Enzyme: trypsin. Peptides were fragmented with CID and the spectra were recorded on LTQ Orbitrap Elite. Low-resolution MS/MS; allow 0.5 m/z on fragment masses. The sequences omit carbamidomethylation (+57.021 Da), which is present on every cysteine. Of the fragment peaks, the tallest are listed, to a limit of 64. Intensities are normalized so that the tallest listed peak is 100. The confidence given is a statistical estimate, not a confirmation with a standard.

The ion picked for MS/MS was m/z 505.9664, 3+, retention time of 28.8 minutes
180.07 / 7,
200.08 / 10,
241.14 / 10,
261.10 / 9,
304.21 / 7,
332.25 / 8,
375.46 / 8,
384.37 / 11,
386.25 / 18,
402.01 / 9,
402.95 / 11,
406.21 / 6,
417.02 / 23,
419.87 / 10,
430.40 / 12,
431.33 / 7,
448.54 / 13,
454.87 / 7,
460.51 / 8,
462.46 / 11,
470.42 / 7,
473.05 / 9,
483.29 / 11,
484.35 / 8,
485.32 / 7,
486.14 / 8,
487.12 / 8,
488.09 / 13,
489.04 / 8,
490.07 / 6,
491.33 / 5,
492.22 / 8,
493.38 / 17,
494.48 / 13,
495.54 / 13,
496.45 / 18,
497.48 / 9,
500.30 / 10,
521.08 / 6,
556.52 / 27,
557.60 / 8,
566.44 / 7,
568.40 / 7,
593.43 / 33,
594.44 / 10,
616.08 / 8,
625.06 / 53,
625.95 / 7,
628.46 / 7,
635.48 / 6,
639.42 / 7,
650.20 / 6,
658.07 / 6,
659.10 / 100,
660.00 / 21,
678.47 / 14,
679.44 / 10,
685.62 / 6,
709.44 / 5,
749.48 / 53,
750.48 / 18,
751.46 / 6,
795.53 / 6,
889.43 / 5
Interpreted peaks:
y_3 +IK[+42.0106]K: 430.40
y_4 +Y: 593.43
y_6 +GV: 749.48
y_7(2+) +K[+42.0106]: 460.51
y_11(2+): 659.10
b_2 +AK: 200.08
b_7(2+): 384.37
b_9(2+) +GV: 462.46
b_12(2+) +YIK[+42.0106]: 685.62
precursor-18(3+): 500.30
y_4 iso1: 594.44
y_6 iso1: 750.48
Best candidate: AKPTQAK[+42.0106]GVYIK[+42.0106]K [0.70] / AKPTQAK[+42.0106]GVYIKK[+42.0106] [0.05] / anything else [0.25]
Neutral mass: 1514.877 Da